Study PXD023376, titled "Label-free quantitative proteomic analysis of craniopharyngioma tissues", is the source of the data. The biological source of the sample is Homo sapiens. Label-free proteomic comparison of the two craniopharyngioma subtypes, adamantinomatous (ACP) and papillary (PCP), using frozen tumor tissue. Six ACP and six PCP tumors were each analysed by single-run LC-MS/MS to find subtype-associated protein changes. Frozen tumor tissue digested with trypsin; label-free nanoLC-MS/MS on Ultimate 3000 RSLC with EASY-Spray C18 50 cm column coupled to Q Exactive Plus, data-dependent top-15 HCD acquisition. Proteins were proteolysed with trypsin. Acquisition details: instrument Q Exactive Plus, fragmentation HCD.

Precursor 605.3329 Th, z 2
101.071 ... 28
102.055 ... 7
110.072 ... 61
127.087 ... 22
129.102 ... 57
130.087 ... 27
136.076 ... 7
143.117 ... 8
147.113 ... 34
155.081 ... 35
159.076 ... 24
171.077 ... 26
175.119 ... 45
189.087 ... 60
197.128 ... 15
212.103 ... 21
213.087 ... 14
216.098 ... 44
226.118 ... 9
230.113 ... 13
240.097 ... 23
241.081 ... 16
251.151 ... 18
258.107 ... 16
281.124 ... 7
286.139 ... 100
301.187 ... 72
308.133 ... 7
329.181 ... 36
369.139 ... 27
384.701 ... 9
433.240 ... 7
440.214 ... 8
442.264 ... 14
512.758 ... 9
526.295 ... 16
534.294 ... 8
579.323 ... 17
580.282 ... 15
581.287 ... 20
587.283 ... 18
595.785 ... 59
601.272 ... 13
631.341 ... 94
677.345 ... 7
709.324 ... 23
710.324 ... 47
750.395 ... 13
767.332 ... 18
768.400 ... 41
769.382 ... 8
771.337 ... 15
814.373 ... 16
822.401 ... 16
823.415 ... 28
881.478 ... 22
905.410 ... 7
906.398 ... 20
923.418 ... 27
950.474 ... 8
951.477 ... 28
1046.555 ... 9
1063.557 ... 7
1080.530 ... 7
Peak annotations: [(175.119, "y1+ +R"), (768.400, "y5+"), (384.701, "y5++"), (881.478, "y6+ +L"), (216.098, "b2+ +QS"), (329.181, "b3+ +I"), (442.264, "b4+ +L"), (101.071, "a1+"), (301.187, "a3+"), (110.072, "immonium H")]
Best match: QSILNRHWR (confidence 85%)
Modified residues: none | Formula: C53H84N20O13 | Matched intensity: 24% | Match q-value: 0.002 | Taxon: Homo sapiens | Measured neutral mass: 1208.651 Da